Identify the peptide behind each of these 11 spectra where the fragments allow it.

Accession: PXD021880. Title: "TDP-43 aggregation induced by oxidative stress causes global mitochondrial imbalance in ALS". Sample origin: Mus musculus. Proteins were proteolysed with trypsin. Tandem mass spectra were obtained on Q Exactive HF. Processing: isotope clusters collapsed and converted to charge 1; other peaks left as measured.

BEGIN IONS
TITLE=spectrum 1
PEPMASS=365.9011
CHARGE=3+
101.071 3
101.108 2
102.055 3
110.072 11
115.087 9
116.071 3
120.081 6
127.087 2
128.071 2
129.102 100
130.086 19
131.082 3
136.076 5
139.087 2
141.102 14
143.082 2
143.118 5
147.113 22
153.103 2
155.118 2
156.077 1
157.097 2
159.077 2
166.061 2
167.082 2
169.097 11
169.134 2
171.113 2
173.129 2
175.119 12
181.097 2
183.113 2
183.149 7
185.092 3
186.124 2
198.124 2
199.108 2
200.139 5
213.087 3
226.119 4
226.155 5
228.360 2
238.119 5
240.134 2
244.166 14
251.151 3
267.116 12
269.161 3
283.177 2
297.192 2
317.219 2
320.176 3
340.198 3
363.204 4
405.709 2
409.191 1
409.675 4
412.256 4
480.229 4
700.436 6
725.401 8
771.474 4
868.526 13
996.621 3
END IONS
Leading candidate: KVPAGPK[+57.0215]TLK
Conf.: less likely
Peak assignments:
101.108 a1
129.102 y1-H2O
130.086 y1-NH3
147.113 y1
700.436 y6
771.474 y7
868.526 y8

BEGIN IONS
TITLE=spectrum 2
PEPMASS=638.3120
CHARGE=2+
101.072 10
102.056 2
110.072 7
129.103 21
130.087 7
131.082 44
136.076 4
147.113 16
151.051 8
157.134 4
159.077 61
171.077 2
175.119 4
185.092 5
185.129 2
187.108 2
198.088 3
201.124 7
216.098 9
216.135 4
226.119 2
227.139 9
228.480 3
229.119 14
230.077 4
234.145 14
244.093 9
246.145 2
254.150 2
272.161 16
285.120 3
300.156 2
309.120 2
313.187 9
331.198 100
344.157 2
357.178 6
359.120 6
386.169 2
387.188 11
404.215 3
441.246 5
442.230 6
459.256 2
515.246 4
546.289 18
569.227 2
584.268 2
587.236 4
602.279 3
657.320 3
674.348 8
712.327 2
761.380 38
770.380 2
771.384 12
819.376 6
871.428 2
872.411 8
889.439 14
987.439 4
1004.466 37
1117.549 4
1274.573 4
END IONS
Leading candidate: SALDQSQSQPSK
Conf.: almost certain
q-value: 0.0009 | Residues whose order the peaks leave open: S1-A2
Peak assignments:
101.072 Imm-Q
129.103 y1-H2O
130.087 y1-NH3
131.082 a2
147.113 y1
157.134 int. AL-CO
159.077 b2
185.092 int. PS
185.129 int. AL
198.088 int. QS-H2O
201.124 int. LD-CO
216.098 int. QS
216.135 y2-H2O
226.119 int. QP
229.119 int. LD
234.145 y2
244.093 int. DQ
254.150 b3-H2O
272.161 b3
300.156 int. ALD
313.187 y3-H2O
331.198 y3
344.157 int. QSQ
357.178 int. LDQ
387.188 b4
441.246 y4-H2O
442.230 y4-NH3
459.256 y4
515.246 b5
546.289 y5
584.268 b6-H2O
602.279 b6
657.320 y6-NH3
674.348 y6
712.327 b7-H2O
761.380 y7
871.428 y8-H2O
872.411 y8-NH3
889.439 y8
987.439 y9-NH3
1004.466 y9
1117.549 y10

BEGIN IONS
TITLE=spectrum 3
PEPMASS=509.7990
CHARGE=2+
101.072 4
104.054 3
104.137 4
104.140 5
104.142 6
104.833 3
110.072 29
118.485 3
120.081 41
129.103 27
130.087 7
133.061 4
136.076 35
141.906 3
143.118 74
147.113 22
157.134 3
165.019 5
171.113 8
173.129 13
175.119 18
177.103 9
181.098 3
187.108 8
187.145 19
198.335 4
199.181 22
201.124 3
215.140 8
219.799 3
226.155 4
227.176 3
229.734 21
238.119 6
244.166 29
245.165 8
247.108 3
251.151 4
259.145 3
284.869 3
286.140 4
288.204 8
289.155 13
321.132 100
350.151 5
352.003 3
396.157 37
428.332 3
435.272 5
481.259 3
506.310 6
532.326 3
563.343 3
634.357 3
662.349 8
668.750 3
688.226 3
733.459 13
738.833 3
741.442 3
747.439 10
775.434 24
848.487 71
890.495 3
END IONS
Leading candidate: not identified

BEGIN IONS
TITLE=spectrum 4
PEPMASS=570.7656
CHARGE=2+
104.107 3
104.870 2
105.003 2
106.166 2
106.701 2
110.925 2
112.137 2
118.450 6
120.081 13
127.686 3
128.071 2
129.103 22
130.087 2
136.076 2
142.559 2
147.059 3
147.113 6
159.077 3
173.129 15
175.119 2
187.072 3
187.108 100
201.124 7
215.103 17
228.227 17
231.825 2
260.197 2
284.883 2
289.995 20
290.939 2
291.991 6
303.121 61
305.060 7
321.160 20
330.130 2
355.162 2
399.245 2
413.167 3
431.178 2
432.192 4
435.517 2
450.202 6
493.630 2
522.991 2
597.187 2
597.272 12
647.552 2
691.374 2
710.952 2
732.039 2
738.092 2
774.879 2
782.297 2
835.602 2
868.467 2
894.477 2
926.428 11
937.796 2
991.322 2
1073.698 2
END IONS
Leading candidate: DVDTIFEC[+71.0371]K
Conf.: highly likely
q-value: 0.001 | Residues whose order the peaks leave open: D1-V2
Peak assignments:
120.081 Imm-F
129.103 y1-H2O
130.087 y1-NH3
147.113 y1
187.108 a2
215.103 b2
321.160 y2
330.130 b3
413.167 b4-H2O
431.178 b4
432.192 y3-H2O
450.202 y3
597.272 y4
926.428 y7

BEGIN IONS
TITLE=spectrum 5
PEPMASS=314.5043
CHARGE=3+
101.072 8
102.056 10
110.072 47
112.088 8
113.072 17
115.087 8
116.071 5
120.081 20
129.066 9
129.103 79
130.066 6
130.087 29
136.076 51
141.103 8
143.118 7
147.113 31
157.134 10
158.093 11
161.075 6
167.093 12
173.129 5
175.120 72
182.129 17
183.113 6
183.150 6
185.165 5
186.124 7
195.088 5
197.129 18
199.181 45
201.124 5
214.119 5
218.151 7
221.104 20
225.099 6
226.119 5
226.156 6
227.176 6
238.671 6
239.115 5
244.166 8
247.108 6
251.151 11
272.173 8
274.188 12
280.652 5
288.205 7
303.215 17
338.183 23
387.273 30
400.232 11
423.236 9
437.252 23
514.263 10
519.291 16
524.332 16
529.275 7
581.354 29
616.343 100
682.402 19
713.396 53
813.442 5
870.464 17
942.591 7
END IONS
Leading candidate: AGMTH[+57.0215]IVR
Conf.: more likely than not
Peak assignments:
101.072 a2
110.072 Imm-H
112.088 Imm-R-NH3
129.066 b2
158.093 y1-NH3
175.120 y1
274.188 y2
387.273 y3
581.354 y4
682.402 y5
813.442 y6
870.464 y7

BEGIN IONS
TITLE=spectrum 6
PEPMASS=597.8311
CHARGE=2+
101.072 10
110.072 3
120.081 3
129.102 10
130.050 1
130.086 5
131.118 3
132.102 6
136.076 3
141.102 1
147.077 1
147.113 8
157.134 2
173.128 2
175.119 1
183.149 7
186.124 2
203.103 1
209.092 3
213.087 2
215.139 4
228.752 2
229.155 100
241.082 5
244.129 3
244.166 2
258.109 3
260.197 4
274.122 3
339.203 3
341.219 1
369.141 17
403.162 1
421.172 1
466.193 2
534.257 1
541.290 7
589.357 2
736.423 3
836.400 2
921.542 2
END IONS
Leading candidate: IC[+57.0215]K[+57.0215]FTEVLK
Conf.: highly likely
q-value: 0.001 | Residues whose order the peaks leave open: T5-E6
Peak assignments:
120.081 Imm-F
129.102 y1-H2O
130.086 y1-NH3
147.113 y1
260.197 y2
274.122 b2
541.290 y8++
589.357 y5
736.423 y6
836.400 b6
921.542 y7

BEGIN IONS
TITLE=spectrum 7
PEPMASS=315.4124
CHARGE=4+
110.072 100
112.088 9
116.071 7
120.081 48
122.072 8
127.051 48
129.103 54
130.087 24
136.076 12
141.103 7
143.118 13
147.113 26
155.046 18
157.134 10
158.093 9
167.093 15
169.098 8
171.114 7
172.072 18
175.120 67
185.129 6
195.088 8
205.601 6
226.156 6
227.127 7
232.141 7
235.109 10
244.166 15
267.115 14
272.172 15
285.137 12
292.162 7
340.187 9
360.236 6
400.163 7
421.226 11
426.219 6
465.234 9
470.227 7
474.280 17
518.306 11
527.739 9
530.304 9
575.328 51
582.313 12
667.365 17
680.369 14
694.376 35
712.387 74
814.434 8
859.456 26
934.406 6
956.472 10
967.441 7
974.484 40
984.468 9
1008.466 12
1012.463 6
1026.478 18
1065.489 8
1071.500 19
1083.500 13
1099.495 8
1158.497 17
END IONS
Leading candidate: LGNDFHTNK[+57.0215]R
Conf.: more likely than not
Peak assignments:
110.072 Imm-H
112.088 Imm-R-NH3
120.081 Imm-F
143.118 a2
158.093 y1-NH3
171.114 b2
172.072 int. GN
175.120 y1
285.137 int. FH
360.236 y2
400.163 int. DFH
421.226 y6-H2O++
474.280 y3
575.328 y4
694.376 y5-H2O
712.387 y5
859.456 y6
956.472 y7-H2O
974.484 y7
1071.500 y8-NH3

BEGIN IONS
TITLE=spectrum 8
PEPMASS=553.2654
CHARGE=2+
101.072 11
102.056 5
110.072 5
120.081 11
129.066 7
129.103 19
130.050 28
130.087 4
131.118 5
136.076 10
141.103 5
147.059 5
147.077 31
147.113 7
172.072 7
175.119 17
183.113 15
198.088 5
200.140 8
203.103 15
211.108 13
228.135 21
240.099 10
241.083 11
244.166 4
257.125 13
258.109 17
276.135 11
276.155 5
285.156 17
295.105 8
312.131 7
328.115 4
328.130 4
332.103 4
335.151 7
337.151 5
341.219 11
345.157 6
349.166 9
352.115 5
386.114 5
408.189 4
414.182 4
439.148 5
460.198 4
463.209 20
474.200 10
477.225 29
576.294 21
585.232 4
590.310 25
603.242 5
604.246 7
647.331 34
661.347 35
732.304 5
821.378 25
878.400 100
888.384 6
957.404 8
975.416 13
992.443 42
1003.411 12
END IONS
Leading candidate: INGC[+57.0215]AIQC[+71.0371]R
Conf.: highly likely
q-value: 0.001 | Residues whose order the peaks leave open: none
Peak assignments:
101.072 Imm-Q
172.072 int. NG
175.119 y1
200.140 a2
211.108 b2-NH3
228.135 b2
285.156 b3
332.103 int. NGC[+57.0215]
345.157 int. C[+57.0215]AI
349.166 y2
460.198 y3-NH3
477.225 y3
590.310 y4
661.347 y5
821.378 y6
878.400 y7
975.416 y8-NH3
992.443 y8

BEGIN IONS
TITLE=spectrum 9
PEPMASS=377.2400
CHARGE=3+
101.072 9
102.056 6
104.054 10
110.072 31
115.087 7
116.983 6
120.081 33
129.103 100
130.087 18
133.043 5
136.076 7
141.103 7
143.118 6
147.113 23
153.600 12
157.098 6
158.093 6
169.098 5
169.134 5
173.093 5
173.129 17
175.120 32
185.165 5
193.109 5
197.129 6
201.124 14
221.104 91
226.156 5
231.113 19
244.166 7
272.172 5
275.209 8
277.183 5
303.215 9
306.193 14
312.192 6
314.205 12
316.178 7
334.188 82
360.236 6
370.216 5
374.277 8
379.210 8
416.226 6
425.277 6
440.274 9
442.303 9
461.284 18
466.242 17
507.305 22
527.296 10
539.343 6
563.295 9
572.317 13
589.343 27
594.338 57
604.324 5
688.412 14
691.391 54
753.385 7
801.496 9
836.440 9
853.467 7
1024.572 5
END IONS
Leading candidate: KSLLVQTK[+57.0215]R
Conf.: about even
Peak assignments:
101.072 Imm-Q
158.093 y1-NH3
175.120 y1
312.192 b3-NH3
360.236 y2
425.277 b4-NH3
442.303 b4
461.284 y3
572.317 y4-NH3
589.343 y4
688.412 y5
801.496 y6

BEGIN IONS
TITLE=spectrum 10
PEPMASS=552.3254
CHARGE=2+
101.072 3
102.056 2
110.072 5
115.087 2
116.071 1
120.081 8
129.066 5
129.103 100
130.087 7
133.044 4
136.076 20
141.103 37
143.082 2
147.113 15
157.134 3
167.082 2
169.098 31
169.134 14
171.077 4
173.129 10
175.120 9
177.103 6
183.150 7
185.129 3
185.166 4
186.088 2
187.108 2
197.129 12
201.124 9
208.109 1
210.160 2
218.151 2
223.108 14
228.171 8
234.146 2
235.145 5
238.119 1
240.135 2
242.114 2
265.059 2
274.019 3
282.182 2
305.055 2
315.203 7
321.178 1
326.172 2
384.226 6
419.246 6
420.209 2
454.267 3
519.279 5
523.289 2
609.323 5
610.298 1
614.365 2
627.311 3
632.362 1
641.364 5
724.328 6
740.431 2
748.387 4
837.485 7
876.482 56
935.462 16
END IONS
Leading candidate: KVPAVPETLK, carrying a sodium ion in place of a proton (+21.982 Da) at an undetermined site
Conf.: less likely
Peak assignments:
129.103 y1-H2O
130.087 y1-NH3
147.113 y1
210.160 b2-H2O
228.171 b2
609.323 y5
876.482 y8

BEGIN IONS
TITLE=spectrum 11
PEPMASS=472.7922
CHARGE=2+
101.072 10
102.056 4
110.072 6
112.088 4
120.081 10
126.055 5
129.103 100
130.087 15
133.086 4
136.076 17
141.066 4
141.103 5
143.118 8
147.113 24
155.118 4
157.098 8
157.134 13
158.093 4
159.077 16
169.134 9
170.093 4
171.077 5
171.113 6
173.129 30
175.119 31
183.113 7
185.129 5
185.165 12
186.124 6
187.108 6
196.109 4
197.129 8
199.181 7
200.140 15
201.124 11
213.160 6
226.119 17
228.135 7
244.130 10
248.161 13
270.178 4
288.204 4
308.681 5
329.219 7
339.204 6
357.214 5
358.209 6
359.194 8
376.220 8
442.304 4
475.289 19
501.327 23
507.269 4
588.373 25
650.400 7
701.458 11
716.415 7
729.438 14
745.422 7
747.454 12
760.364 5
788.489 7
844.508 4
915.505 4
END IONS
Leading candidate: [+27.9949]-KSLLVQTK
Conf.: highly likely
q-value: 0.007 | Residues whose order the peaks leave open: none
Peak assignments:
101.072 Imm-Q
129.103 a1
130.087 y1-NH3
147.113 y1
157.098 b1
173.129 int. SL-CO
183.113 int. SL-H2O
185.165 int. LV-CO
200.140 int. VQ-CO
201.124 int. SL
213.160 int. LV
226.119 b2-H2O
228.135 int. VQ
244.130 b2
248.161 y2
329.219 a3
339.204 b3-H2O
357.214 b3
358.209 y3-H2O
359.194 y3-NH3
376.220 y3
475.289 y4
588.373 y5
701.458 y6
788.489 y7